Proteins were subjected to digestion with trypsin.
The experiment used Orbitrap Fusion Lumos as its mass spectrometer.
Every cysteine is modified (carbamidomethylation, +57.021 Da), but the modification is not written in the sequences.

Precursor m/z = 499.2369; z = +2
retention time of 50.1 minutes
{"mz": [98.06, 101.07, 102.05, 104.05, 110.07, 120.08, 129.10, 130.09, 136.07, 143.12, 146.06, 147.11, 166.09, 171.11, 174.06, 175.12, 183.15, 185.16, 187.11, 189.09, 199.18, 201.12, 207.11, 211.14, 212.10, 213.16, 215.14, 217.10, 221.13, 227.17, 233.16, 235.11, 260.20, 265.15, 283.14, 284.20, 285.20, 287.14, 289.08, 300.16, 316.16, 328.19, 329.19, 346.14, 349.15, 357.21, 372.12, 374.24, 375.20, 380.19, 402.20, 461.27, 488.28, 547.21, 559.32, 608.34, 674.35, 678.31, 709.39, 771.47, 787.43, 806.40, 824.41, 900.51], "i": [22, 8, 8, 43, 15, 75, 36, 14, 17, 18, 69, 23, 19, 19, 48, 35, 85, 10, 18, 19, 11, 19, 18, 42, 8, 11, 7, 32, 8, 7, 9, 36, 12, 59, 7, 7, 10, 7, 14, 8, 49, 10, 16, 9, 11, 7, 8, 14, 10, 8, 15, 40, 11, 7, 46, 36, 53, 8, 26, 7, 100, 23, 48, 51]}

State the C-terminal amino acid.
The residue is lysine (K).

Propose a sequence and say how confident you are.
{"(ac)-MDTFSNIK": "99%"}

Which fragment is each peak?
104.05 (imm(M)) | 120.08 (imm(F)) | 129.10 (y1-H2O) | 130.09 (y1-NH3) | 146.06 (a1) | 147.11 (y1) | 174.06 (b1) | 260.20 (y2) | 289.08 (b2) | 349.15 (internal FSN) | 357.21 (y3-NH3) | 372.12 (b3-H2O) | 374.24 (y3) | 461.27 (y4) | 608.34 (y5) | 709.39 (y6) | 806.40 (y7-H2O) | 824.41 (y7)

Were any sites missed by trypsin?
There are none.

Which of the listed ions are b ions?
b1 and b2.

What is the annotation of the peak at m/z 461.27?
The peak at m/z 461.27 is the ion y4, which here means the last 4 residues (SNIK), charge 1+.